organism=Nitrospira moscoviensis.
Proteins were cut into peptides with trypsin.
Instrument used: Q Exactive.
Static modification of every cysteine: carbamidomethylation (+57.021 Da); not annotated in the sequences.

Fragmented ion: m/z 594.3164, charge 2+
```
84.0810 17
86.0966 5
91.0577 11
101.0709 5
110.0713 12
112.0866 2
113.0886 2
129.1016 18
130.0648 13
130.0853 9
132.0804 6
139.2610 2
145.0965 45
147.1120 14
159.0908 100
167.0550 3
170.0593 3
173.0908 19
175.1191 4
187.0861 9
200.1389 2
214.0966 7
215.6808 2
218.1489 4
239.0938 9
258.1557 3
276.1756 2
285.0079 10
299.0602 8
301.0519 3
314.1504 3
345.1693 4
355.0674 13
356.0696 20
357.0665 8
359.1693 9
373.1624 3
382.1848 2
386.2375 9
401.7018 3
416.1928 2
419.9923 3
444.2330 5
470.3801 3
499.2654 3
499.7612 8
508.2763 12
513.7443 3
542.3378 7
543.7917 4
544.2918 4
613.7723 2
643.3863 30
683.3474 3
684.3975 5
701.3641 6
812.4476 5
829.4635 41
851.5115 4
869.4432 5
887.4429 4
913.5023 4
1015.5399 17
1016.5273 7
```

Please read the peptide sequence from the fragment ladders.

A neutral mass of 1186.618 Da follows from the precursor at m/z 594.3164 with charge 2+.

y series from the C-terminal end, starting value H2O + H+ (19.018):
y1 147.1120: +128.0942 = K
y2 218.1489: +71.0369 = A
y4 386.2375: +168.0886 = a gap (could be A + P, in either order)
y5 542.3378: +156.1003 = R
y6 643.3863: +101.0485 = T
y7 829.4635: +186.0772 = W
y8 1015.5399: +186.0764 = W
Spacing between the final y ion and MH+: 172.09 = a gap (could be A + T, in either order)

Start at 1.007 (a proton) and follow the b series from the N-terminus:
b2 173.0908: +172.0835 = a gap (could be A + T, in either order)
b3 359.1693: +186.0785 = W

The steps fix [172.0835 Da]WWTR[168.0886 Da]AK, where a mass stands for residues that they leave open.

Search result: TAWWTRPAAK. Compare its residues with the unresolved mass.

TA weighs 172.085, for the gap of 172.0835.
PA weighs 168.090, for the gap of 168.0886.
Whole peptide: calculated 1186.625 Da, measured 1186.618.

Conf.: 0.99
What each peak is:
- y1, 147.1120
- y2, 218.1489
- y4, 386.2375
- y5, 542.3378
- y6, 643.3863
- y7, 829.4635
- y8, 1015.5399
- y8^2+, 508.2763
- y9^2+, 543.7917
- b2, 173.0908
- b3, 359.1693
- b6^2+, 401.7018
- y1-H2O, 129.1016
- y1-NH3, 130.0853
- y2-H2O, 200.1389
- y8-H2O^2+, 499.2654
- y8-NH3^2+, 499.7612
- a2, 145.0965
- int. TR, 258.1557
- int. WW-CO, 345.1693
- int. WW, 373.1624
- int. WTR, 444.2330
- imm(K-NH3), 84.0810
- imm(R-NH3), 112.0866
- imm(W), 159.0908
- y9^2+ isotope, 544.2918